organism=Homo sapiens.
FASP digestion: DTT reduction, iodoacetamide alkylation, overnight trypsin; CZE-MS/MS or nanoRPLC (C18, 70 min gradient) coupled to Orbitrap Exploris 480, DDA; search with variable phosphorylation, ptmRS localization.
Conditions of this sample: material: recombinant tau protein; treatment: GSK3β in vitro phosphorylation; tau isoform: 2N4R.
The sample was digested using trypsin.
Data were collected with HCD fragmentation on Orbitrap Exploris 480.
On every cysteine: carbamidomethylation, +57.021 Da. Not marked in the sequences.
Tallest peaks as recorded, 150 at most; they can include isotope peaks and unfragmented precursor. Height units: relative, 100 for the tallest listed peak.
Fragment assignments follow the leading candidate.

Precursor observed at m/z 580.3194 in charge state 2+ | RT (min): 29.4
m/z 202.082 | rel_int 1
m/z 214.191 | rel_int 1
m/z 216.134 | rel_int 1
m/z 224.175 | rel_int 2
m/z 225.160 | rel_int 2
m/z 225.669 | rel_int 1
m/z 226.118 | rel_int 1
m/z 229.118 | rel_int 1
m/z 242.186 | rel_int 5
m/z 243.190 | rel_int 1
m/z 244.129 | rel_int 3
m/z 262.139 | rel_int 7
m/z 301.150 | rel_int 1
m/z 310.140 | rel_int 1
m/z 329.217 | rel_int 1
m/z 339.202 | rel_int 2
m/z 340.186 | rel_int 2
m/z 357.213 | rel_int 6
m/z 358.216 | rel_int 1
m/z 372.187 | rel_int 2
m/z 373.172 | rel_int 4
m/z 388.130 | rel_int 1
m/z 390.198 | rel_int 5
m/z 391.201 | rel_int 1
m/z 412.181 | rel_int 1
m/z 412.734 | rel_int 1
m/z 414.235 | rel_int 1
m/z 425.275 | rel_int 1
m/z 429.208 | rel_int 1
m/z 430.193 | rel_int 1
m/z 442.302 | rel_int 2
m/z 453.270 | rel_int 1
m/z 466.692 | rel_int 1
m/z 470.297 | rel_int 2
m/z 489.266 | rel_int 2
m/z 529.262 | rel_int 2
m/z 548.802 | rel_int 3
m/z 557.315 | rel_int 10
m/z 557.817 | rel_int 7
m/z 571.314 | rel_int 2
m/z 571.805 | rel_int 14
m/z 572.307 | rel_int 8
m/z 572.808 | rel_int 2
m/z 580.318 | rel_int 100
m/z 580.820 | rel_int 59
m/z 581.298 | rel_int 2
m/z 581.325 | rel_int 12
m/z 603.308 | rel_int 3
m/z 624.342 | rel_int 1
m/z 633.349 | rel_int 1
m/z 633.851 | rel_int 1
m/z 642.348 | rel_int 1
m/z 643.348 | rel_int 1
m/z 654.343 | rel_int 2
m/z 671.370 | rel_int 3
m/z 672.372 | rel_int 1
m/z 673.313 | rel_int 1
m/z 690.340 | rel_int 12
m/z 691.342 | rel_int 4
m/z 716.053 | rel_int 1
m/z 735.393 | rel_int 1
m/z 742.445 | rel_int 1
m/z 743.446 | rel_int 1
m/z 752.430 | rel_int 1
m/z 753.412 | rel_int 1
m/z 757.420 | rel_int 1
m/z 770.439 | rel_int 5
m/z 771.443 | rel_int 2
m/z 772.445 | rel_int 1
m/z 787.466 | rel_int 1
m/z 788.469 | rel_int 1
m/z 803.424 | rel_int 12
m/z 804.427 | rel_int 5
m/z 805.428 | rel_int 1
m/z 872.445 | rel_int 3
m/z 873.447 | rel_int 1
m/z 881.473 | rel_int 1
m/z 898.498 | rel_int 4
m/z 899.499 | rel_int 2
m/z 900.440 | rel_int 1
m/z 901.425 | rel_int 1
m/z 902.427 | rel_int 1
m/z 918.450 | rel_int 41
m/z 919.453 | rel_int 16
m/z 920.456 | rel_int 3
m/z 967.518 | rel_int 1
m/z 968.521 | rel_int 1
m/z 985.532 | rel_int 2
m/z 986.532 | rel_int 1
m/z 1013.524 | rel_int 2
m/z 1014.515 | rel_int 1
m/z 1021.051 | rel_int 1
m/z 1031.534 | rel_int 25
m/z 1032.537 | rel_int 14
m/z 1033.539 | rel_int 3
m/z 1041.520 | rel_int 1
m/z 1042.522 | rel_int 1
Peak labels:
- 262.14: y2+ +S(fo)K
- 390.20: y3+ +Q
- 489.27: y4+ +V
- 603.31: y5+ +N
- 690.34: y6+ +S
- 803.42: y7+ +L
- 918.45: y8+ +D
- 1031.53: y9+ +L
- 242.19: b2+ +KL
- 357.21: b3+ +D
- 470.30: b4+ +L
- 671.37: b6+ +SN
- 770.44: b7+ +V
- 898.50: b8+ +Q
- 1013.52: b9+ +S(fo)
- 244.13: y2-H2O+
- 372.19: y3-H2O+
- 373.17: y3-NH3+
- 673.31: y6-NH3+
- 900.44: y8-H2O+
- 901.43: y8-NH3+
- 1014.52: y9-NH3+
- 224.18: b2-H2O+
- 225.16: b2-NH3+
- 339.20: b3-H2O+
- 340.19: b3-NH3+
- 453.27: b4-NH3+
- 654.34: b6-NH3+
- 752.43: b7-H2O+
- 753.41: b7-NH3+
- 881.47: b8-NH3+
- 214.19: a2+
- 329.22: a3+
- 442.30: a4+
- 742.45: a7+
- 985.53: a9+
- 571.31: precursor-H2O++
- 571.81: precursor-NH3++
- 580.32: precursor++
- 202.08: internal SN
- 229.12: internal LD
- 301.15: internal SNV
- 414.24: internal LSNV
- 429.21: internal SNVQ
- 430.19: internal DLSN
- 243.19: b2+ isotope
- 358.22: b3+ isotope
- 391.20: y3+ isotope
- 572.31: precursor-NH3++ isotope
- 572.81: precursor-NH3++ 2nd isotope
- 580.82: precursor++ isotope
- 581.33: precursor++ 2nd isotope
- 672.37: b6+ isotope
- 691.34: y6+ isotope
- 743.45: a7+ isotope
- 771.44: b7+ isotope
- 772.45: b7+ 2nd isotope
- 804.43: y7+ isotope
- 805.43: y7+ 2nd isotope
- 899.50: b8+ isotope
- 902.43: y8-NH3+ isotope
- 919.45: y8+ isotope
- 920.46: y8+ 2nd isotope
- 986.53: a9+ isotope
- 1032.54: y9+ isotope
- 1033.54: y9+ 2nd isotope
Plausible peptides:
#1 KLDLSNVQS(fo)K (0.90)
Mods: formylation on S9 | Bonds covered: 9 of 9 | Order not shown by the fragments: none